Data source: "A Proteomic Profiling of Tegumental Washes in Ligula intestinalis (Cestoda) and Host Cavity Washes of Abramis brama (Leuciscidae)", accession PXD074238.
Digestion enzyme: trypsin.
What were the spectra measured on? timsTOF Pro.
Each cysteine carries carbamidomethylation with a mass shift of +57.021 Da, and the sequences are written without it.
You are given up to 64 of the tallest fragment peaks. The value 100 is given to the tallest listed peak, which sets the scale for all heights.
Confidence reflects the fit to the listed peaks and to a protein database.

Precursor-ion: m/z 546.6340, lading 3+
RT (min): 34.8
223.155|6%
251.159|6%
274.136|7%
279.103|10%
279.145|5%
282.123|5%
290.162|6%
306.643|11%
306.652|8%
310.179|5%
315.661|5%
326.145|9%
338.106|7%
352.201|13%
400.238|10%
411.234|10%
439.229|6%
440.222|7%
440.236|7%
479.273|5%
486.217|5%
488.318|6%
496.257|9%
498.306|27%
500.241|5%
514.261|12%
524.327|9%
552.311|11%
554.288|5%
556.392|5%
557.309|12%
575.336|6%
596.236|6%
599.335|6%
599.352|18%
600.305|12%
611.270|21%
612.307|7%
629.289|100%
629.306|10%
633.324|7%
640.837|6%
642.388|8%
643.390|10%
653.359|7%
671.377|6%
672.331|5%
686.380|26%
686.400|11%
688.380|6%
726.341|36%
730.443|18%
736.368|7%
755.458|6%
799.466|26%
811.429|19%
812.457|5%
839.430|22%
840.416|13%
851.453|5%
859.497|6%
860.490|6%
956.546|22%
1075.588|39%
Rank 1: ELRDDPIISTHLTK
Reliability: high, 99%
Close rivals: none
Modifications: none | Monoisotopic mass: 1636.8784 Da | Precursor mass error: +1.1 ppm | Cleavages seen: 7 of 13 | Neutral mass: 1636.880 Da | Specificity: one end was not made by the enzyme
Interpreted peaks:
y4+	498.306
y5+	599.352
y6+	686.380
y7+	799.466
y7++	400.238
b4+	514.261
b5+	629.289
b6+	726.341
b7+	839.430
b4-H2O+	496.257
b5-H2O+	611.270
a7+	811.429
internal-STH	326.145
internal-THL	352.201
internal-ISTH	439.229